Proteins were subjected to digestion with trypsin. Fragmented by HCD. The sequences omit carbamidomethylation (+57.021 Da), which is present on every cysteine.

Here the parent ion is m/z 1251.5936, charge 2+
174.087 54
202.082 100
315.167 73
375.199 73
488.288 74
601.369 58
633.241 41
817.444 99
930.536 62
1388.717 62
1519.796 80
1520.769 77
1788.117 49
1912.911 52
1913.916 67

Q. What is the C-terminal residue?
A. Lysine (K)

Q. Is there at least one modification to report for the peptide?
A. Negative.

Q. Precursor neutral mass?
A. The calculation (m/z − 1.00728) × 2 returns 2501.173 Da.

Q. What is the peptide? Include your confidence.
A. {"NSIQFDDYMDETILSELINNK": "high"}

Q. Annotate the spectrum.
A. a2 at 174.09 | b2 at 202.08 | b3 at 315.17 | y3 at 375.20 | y4 at 488.29 | y5 at 601.37 | y7 at 817.44 | y8 at 930.54 | y12 at 1388.72 | y13 at 1519.80 | y16 at 1912.91 | y16 M+1 at 1913.92